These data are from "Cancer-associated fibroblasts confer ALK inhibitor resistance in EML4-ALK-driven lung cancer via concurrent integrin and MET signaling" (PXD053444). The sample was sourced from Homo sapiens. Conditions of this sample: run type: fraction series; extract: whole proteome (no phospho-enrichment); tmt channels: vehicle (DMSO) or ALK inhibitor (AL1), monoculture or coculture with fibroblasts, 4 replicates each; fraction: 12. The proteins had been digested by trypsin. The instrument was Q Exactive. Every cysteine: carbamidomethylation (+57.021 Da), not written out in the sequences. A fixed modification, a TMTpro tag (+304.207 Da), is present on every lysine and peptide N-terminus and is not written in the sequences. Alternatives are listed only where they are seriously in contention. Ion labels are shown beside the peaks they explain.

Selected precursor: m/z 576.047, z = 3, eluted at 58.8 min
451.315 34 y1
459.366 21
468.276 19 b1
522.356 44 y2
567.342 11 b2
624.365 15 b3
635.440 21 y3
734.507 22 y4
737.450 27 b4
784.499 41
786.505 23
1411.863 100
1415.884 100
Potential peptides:
- YVGLVRVLAK (0.99)
PTMs: only the fixed ones; Theoretical neutral mass: 1725.1162 Da; Share of listed intensity explained: 41%; Backbone bonds with an ion: 8 of 9; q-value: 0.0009; Taxon: Homo sapiens; Residues the ladder does not order: V5-R6